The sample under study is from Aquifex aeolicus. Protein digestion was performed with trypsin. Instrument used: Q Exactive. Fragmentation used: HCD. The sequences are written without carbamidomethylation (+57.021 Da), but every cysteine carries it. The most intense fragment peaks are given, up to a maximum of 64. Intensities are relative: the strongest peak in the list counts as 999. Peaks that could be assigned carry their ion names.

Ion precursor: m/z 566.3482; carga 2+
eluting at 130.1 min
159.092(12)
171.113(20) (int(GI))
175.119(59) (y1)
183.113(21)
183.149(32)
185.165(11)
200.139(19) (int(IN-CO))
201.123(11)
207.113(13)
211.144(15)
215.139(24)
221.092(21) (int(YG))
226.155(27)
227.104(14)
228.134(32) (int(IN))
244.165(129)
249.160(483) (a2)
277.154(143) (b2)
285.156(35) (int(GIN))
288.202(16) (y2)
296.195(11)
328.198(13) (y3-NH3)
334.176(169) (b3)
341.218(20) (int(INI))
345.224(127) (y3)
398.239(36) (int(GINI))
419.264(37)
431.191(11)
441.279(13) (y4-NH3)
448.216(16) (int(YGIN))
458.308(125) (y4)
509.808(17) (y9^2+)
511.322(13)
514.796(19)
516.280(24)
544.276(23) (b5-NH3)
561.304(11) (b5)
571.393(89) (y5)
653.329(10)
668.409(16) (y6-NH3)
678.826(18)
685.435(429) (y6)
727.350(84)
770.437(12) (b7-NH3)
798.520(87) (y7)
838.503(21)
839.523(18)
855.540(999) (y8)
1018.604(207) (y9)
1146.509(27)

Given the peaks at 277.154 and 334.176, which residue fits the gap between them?
The interval measures 57.022 and matches glycine (G), residue mass 57.021.

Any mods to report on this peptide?
No, nothing to report.

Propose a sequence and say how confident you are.
LYGINIIGLR
Probability: 99%
Alternative assignments: n/a

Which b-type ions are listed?
b2, b3 and b5.

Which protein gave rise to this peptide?
Acyl-[acyl-carrier-protein]--UDP-N-acetylglucosamine O-acyltransferase (lpxA, O66862), residues 189 to 198.

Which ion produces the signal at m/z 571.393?
m/z 571.393 is due to y5, that is, the last 5 residues (IIGLR), charge 1+.

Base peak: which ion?
The ion observed at m/z 855.540 is y8. It represents the last 8 residues (GINIIGLR), charge 1+.